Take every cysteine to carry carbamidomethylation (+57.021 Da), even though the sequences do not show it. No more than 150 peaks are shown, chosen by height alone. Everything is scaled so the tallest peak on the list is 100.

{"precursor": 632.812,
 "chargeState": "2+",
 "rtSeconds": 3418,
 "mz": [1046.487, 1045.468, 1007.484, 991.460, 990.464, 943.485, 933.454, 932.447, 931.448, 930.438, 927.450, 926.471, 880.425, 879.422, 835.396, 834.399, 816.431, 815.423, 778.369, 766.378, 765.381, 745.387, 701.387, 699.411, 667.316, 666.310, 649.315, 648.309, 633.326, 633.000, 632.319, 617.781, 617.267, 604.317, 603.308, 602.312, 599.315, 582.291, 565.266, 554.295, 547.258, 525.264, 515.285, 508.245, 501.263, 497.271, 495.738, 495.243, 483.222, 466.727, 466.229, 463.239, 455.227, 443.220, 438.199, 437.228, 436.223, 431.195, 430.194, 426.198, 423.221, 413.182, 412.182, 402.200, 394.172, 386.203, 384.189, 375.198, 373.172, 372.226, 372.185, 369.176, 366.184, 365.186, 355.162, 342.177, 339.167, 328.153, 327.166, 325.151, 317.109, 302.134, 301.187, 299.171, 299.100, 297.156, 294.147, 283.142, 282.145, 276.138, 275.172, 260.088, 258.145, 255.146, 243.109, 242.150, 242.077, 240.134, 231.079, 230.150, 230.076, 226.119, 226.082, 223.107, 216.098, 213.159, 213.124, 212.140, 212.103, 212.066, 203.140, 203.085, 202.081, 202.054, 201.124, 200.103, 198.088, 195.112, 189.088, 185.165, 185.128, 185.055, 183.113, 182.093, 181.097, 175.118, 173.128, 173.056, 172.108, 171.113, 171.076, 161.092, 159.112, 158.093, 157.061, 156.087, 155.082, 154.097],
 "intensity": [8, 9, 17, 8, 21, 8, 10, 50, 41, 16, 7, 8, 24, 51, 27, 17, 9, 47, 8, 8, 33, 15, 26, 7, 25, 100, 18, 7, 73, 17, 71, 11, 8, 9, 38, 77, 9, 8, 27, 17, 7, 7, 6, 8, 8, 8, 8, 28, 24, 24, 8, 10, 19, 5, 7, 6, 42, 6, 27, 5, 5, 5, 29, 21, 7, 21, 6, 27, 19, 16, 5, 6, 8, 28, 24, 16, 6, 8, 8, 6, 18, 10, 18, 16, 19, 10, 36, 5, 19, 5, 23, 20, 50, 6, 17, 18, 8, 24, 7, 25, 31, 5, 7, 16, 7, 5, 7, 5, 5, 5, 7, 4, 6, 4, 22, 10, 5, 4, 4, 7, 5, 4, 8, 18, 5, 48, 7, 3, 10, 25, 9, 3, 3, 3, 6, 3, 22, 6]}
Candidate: SGLQNVTEAAM(+15.99)K
Assignment confidence: 0.99
Chemical formula: C51H89N15O20S
Share of listed intensity explained: 40%
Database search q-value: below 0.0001
Protein match: Chaperone protein DnaK (dnaK, Q5LWJ6)
Protein's organism: Ruegeria pomeroyi
Observed mass: 1263.609 Da
Fragment matches:
* 294.147 = y2 +M(+15.99)K
* 365.186 = y3 +A
* 436.223 = y4 +A
* 565.266 = y5 +E
* 666.310 = y6 +T
* 765.381 = y7 +V
* 879.422 = y8 +N
* 1007.484 = y9 +Q
* 258.145 = b3 +SGL
* 386.203 = b4 +Q
* 599.315 = b6 +NV
* 276.138 = y2-H2O
* 301.187 = y3-CH4SO
* 372.226 = y4-CH4SO
* 501.263 = y5-CH4SO
* 547.258 = y5-H2O
* 602.312 = y6-CH4SO
* 701.387 = y7-CH4SO
* 815.423 = y8-CH4SO
* 943.485 = y9-CH4SO
* 990.464 = y9-NH3
* 495.243 = y9-H2O++
* 240.134 = b3-H2O
* 369.176 = b4-NH3
* 483.222 = b5-NH3
* 582.291 = b6-NH3
* 230.150 = a3
* 299.171 = int. GLQ
* 302.134 = int. TEA
* 342.177 = int. QNV
* 373.172 = int. TEAA
* 437.228 = y4 isotope
* 667.316 = y6 isotope
* 766.378 = y7 isotope
* 816.431 = y8-CH4SO isotope
* 880.425 = y8 isotope
* 991.460 = y9-NH3 isotope

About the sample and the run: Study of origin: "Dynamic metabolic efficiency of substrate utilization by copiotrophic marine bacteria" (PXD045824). The study's record names Alteromonas macleodii and Ruegeria pomeroyi DSS-3. Experimental condition: strain: DSS-3; material: cells; medium: acetate. Digested with trypsin. Source instrument: Orbitrap Fusion.